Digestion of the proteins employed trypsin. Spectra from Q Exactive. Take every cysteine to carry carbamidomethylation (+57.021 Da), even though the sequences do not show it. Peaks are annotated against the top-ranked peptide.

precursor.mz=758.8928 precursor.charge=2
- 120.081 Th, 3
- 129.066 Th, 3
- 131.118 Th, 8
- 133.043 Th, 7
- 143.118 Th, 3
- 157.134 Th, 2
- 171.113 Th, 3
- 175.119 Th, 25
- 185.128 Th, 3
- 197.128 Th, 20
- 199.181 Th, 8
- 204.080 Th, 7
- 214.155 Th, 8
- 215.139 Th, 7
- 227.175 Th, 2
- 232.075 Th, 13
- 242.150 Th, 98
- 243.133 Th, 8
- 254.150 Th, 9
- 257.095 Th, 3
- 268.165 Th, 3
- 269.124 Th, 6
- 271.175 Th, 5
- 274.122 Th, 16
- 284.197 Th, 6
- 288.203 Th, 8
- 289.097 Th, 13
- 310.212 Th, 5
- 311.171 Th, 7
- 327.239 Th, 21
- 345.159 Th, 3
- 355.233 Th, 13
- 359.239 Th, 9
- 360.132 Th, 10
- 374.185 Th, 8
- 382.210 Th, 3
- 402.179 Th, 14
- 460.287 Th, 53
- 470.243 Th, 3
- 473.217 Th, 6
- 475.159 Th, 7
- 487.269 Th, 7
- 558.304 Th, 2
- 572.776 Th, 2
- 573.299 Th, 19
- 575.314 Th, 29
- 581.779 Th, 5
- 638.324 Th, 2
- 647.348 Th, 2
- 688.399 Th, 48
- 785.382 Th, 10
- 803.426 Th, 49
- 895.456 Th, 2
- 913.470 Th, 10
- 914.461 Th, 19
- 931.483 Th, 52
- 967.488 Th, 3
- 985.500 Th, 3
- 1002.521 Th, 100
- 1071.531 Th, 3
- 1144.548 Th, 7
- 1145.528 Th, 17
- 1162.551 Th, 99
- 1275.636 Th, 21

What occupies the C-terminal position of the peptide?
Arginine [R].

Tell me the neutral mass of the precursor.
Taking the proton mass 1.00728 off the m/z and then multiplying by 2 gives 1515.771 Da.

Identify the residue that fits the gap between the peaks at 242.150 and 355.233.
They sit 113.083 apart, and that matches leucine or isoleucine (L/I) (residue mass 113.084).

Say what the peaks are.
| m/z | ion |
|---|---|
| 129.066 | b2 |
| 133.043 | immonium C(cam) |
| 143.118 | internal GL-28 |
| 157.134 | internal AL-28 |
| 171.113 | internal GL |
| 175.119 | y1 |
| 185.128 | internal AL |
| 199.181 | internal LL-28 |
| 204.080 | internal CA-28 |
| 214.155 | a3 |
| 227.175 | internal LL |
| 232.075 | internal CA |
| 242.150 | b3 |
| 271.175 | y2-17 |
| 274.122 | internal LC |
| 284.197 | internal GLL |
| 288.203 | y2 |
| 327.239 | a4 |
| 345.159 | internal LCA |
| 355.233 | b4 |
| 359.239 | y3 |
| 360.132 | internal CAQ |
| 460.287 | y4 |
| 473.217 | internal LCAQ |
| 475.159 | internal CAQD |
| 572.776 | y10-18^2 |
| 575.314 | y5 |
| 581.779 | y10^2 |
| 638.324 | y11^2 |
| 688.399 | y6 |
| 803.426 | y7 |
| 913.470 | y8-18 |
| 914.461 | y8-17 |
| 931.483 | y8 |
| 985.500 | y9-17 |
| 1002.521 | y9 |
| 1144.548 | y10-18 |
| 1145.528 | y10-17 |
| 1162.551 | y10 |
| 1275.636 | y11 |

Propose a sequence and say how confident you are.
- AGLLCAQDLDTALR, very strong

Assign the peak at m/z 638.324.
The m/z 638.324 peak is y11^2, meaning the last 11 residues (LCAQDLDTALR), charge 2+.

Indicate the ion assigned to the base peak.
The identity of the m/z 1002.521 peak is y9: the last 9 residues (AQDLDTALR), charge 1+.